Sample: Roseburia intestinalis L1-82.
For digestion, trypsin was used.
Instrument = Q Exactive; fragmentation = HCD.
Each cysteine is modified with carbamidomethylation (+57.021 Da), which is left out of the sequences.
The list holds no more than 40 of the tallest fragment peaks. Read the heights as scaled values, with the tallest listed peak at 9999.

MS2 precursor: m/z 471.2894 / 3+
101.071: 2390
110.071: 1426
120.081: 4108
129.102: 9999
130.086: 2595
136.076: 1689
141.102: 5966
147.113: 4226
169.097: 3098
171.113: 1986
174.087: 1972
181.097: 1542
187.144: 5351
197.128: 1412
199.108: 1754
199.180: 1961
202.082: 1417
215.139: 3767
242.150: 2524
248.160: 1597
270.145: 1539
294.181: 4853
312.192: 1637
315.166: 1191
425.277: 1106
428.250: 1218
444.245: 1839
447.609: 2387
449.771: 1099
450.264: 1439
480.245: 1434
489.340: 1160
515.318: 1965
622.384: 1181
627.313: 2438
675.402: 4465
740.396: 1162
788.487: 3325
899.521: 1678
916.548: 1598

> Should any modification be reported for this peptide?
No, none.

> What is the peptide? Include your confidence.
APTLIQIGEKLTK
Conf.: 0.99

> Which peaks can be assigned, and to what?
101.071: imm(Q), 129.102: y1-H2O, 130.086: y1-NH3, 141.102: a2, 147.113: y1, 169.097: b2, 242.150: a3, 248.160: y2, 270.145: b3, 294.181: int(PTL-H2O), 312.192: int(PTL), 315.166: int(GEK), 425.277: int(PTLI), 428.250: int(IGEK), 447.609: y12+++, 449.771: y8-H2O++, 450.264: y8-NH3++, 489.340: y4, 515.318: y9++, 622.384: y11++, 675.402: y6, 788.487: y7, 899.521: y8-NH3, 916.548: y8